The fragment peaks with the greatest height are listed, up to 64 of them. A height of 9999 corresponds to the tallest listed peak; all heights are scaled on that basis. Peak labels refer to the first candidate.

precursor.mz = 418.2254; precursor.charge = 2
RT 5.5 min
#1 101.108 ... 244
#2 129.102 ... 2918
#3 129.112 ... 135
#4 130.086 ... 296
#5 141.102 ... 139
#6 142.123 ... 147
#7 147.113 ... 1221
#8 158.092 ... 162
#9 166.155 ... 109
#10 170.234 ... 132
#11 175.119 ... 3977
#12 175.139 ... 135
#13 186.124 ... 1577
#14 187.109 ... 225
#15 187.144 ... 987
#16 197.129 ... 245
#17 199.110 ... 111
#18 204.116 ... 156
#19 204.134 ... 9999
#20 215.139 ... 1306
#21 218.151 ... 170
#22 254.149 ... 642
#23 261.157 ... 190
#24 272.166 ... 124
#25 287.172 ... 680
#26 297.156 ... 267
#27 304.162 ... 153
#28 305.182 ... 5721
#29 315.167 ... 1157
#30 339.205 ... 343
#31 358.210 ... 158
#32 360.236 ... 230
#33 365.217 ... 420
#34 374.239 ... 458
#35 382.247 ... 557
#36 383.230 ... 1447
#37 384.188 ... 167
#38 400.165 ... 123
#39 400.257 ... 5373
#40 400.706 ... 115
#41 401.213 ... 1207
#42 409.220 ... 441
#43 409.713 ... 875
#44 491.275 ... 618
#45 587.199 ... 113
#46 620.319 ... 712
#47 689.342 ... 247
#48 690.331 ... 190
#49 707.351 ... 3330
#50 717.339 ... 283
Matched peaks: 175.119 [y1], 360.236 [y3], 491.275 [y4], 620.319 [y5], 707.351 [y6], 158.092 [y1-NH3], 689.342 [y6-H2O], 690.331 [y6-NH3], 199.110 [b2-NH3], 101.108 [a1], 409.220 [prec-H2O²⁺], 409.713 [prec-NH3²⁺], 129.112 [Imm-R]
Best match: KSEMGKR
Probability correct: 0.99
PTMs: none; Elemental formula: C33H62N12O11S; Mass error: -2.3 ppm; Backbone bonds with an ion: 5 of 6; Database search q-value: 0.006; Protein match: Uncharacterized protein (Amuc_1455, B2UL04); Protein positions: 266-272; Taxon: Akkermansia muciniphila; Precursor neutral mass: 834.436 Da

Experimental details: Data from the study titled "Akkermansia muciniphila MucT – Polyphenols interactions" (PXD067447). Organism(s): Akkermansia muciniphila ATCC BAA-835. Conditions of this sample: strain: MucT (ATCC BAA-835); material: cells; medium: basal medium; treatment: vehicle control; time: 21 h. Protein cleavage by trypsin. Fragment spectra were generated by HCD and measured on Orbitrap Exploris 480.